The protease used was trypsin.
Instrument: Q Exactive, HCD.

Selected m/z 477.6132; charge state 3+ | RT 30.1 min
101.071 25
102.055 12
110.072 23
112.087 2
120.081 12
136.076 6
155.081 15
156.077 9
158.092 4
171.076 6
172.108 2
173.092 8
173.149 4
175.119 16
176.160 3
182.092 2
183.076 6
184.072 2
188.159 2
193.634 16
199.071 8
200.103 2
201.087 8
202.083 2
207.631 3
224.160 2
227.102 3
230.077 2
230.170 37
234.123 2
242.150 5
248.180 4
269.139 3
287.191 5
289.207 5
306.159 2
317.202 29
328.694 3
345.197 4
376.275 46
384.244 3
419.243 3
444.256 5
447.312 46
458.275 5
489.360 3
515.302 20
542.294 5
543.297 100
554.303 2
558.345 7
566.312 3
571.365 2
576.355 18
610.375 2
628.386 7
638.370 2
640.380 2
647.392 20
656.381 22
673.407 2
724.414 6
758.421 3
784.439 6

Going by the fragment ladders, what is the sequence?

Neutral precursor mass: 1429.818 Da, from m/z 477.6132 at charge 3+.

Reading the y ions from the C-terminus, with water plus a proton (19.018) as the start:
y1 376.275: +357.257 = K(+229.16)
y2 447.312: +71.037 = A
y3 576.355: +129.043 = E
y4 647.392: +71.037 = A
Subtracting the last y ion from MH+: 783.43 = residues left unassigned

b series, N-terminal residue first, counted from a proton (1.007):
b1 317.202: +316.195 = S with the terminal +229.16
b3 543.297: +226.095 = a gap that could be E + P
b4 656.381: +113.084 = L/I
b5 784.439: +128.058 = Q

What the steps support is (tmt)-S[226.095]LQAEAK(tmt); they leave the rest open. Any L could be I.

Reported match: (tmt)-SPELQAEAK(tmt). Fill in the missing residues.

226.095 Da is PE, whose residues add up to 226.095.
The whole peptide comes to 1429.818 Da, against 1429.818 measured.

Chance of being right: 0.99
Peak labels: 543.30 = b_3 | 376.28 = y_1 | 447.31 = y_2 | 230.17 = whole tag | 317.20 = b_1 | 101.07 = immonium Q | 656.38 = b_4 | 515.30 = a_3 | 647.39 = y_4 | 576.36 = y_3 | 102.06 = immonium E | 201.09 = int. AE | 173.09 = int. AE-28 | 628.39 = a_4 | 558.35 = y_3-18 | 784.44 = b_5 | 183.08 = int. AE-18 | 289.21 = a_1 | 242.15 = int. LQ | 758.42 = y_5-17 | 227.10 = int. PE | 172.11 = int. QA-28 | 200.10 = int. QA | 224.16 = y_2^2 | 638.37 = b_4-18